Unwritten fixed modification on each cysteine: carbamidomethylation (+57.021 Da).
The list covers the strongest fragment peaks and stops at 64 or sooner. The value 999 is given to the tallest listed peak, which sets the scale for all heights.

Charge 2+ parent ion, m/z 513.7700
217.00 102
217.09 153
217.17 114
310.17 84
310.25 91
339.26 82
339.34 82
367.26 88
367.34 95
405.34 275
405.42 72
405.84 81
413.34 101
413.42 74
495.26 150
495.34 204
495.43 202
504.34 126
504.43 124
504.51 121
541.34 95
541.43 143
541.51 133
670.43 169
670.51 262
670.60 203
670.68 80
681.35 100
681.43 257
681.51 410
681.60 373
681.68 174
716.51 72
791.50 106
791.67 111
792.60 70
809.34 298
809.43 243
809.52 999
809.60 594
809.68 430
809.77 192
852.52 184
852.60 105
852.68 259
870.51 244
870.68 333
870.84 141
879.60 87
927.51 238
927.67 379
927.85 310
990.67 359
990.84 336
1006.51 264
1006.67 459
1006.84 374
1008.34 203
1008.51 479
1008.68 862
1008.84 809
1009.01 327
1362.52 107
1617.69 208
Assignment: VGSLEQTHR
Confidence: strong
Modified residues: none
Calculated monoisotopic mass: 1025.5254 Da
Error: +0.0 ppm
Matched intensity: 10%
From protein: Large ribosomal subunit protein uL29 (rpmC, A0AAE2JTR1)
Protein positions: 37-45
Measured neutral mass: 1025.525 Da
Specificity: one end was not made by the enzyme
Stretches of unproven order: S3-L4, T7-H8
Interpreted peaks:
217.00 102 n/a
217.09 153 n/a
217.17 114 n/a
310.17 84 n/a
310.25 91 n/a
339.26 82 n/a
339.34 82 b4-18
367.26 88 n/a
367.34 95 n/a
405.34 275 n/a
405.42 72 n/a
405.84 81 n/a
413.34 101 y3
413.42 74 n/a
495.26 150 n/a
495.34 204 n/a
495.43 202 n/a
504.34 126 n/a
504.43 124 n/a
504.51 121 n/a
541.34 95 n/a
541.43 143 y4
541.51 133 n/a
670.43 169 n/a
670.51 262 y5
670.60 203 n/a
670.68 80 n/a
681.35 100 n/a
681.43 257 n/a
681.51 410 n/a
681.60 373 n/a
681.68 174 n/a
716.51 72 n/a
791.50 106 n/a
791.67 111 n/a
792.60 70 n/a
809.34 298 n/a
809.43 243 n/a
809.52 999 n/a
809.60 594 n/a
809.68 430 n/a
809.77 192 n/a
852.52 184 n/a
852.60 105 n/a
852.68 259 b8
870.51 244 n/a
870.68 333 y7
870.84 141 n/a
879.60 87 n/a
927.51 238 n/a
927.67 379 y8
927.85 310 n/a
990.67 359 n/a
990.84 336 n/a
1006.51 264 n/a
1006.67 459 n/a
1006.84 374 n/a
1008.34 203 n/a
1008.51 479 n/a
1008.68 862 n/a
1008.84 809 n/a
1009.01 327 n/a
1362.52 107 n/a
1617.69 208 n/a

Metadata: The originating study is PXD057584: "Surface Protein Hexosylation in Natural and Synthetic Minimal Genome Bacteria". Organisms in this study: Mycoplasmoides genitalium G37 and Mycoplasma mycoides subsp. capri str. GM12. Sample details: strain: JCVI-Syn3A; material: membrane-enriched cell fraction; genotype: synthetic minimal genome; medium: SP4 medium with 3 mg/mL maltose; time: stationary phase; extract: trypsin/Lys-C digest, C18 cleanup. Proteins were proteolysed with trypsin. The measurements were made on LTQ Orbitrap Velos Pro. The fragment scans are low resolution (about ±0.5 m/z).